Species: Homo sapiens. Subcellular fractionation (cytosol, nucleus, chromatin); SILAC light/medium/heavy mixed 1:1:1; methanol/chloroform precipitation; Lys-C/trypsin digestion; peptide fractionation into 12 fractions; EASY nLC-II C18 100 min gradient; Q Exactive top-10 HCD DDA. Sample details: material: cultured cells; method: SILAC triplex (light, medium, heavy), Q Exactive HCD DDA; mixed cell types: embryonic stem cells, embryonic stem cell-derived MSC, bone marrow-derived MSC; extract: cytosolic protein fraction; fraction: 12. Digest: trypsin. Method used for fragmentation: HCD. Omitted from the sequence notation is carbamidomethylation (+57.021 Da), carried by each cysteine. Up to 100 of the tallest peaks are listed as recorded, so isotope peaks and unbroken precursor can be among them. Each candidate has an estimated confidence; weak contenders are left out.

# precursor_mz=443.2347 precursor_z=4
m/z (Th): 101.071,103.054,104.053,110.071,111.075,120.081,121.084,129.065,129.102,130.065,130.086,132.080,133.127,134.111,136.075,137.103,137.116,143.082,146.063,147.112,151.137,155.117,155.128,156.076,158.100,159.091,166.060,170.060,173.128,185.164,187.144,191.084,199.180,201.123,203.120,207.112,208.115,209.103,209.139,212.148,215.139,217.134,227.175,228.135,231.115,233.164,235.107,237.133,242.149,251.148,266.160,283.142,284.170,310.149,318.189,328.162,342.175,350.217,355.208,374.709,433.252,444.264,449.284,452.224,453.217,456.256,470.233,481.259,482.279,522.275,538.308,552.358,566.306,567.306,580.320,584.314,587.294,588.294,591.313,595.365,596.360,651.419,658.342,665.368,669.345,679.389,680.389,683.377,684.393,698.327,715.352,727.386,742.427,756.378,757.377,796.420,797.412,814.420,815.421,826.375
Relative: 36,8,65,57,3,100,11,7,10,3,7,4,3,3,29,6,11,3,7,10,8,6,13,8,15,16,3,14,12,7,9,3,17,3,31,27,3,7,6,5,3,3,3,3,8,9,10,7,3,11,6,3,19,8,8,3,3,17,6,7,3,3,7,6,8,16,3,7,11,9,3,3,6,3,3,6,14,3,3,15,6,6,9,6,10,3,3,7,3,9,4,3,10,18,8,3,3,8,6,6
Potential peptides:
1. MVIHVFSLQQMTAHK (almost certain)
PTMs: none
Theoretical neutral mass: 1768.9117 Da
Matched intensity: 50%
Cleavages seen: 11 of 14
Protein match: Serine/threonine-protein kinase TBK1 (TBK1, Q9UHD2)
Residues: 309-323
Measured neutral mass: 1768.910 Da
Ions assigned: 147.112 = y1; 284.170 = y2; 355.208 = y3; 456.256 = y4; 587.294 = y5; 715.352 = y6; 522.275 = y9++; 231.115 = b2; 481.259 = b4; 580.320 = b5; 727.386 = b6; 814.420 = b7; 129.102 = y1-H2O; 130.086 = y1-NH3; 266.160 = y2-H2O; 698.327 = y6-NH3; 826.375 = y7-NH3; 470.233 = y8-NH3++; 796.420 = b7-H2O; 203.120 = a2; 310.149 = internal-TAH; 350.217 = internal-VIH; 449.284 = internal-VIHV; 101.071 = imm(Q); 104.053 = imm(M); 110.071 = imm(H); 120.081 = imm(F); 111.075 = imm(H) M+1; 121.084 = imm(F) M+1; 588.294 = y5 M+1; 815.421 = b7 M+1